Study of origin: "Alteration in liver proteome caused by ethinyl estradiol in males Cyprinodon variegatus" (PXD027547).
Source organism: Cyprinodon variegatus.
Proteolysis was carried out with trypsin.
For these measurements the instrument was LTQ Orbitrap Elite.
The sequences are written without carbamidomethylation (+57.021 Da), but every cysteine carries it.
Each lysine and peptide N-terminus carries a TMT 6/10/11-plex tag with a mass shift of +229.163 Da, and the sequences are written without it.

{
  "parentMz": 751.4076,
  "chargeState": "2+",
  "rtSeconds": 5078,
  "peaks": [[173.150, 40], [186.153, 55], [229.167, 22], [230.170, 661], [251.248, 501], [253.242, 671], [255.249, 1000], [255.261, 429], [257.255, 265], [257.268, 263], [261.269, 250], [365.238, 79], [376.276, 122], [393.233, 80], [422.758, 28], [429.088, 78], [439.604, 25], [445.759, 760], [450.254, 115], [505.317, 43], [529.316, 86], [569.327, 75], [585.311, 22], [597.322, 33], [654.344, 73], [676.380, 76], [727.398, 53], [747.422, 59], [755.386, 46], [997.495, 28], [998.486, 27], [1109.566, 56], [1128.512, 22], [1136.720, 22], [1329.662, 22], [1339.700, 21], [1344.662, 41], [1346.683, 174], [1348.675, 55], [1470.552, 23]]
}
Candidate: YGFGTAGNEK
Reliability: 0.90
Molecular formula: C62[13C]8H106N14[15N]2O20 | Mass error: +1.9 ppm | Explained intensity: 25% | Bonds covered: 8 of 9 | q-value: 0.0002 | Order taken from the database: G7-N8
Peaks accounted for:
mz,ion
230.17,intact tag
365.24,a1
376.28,y1
393.23,b1
450.25,b2
505.32,y2
569.33,a3
597.32,b3
654.34,b4
676.38,y4
727.40,a5
747.42,y5
755.39,b5
997.50,b8
1109.57,y9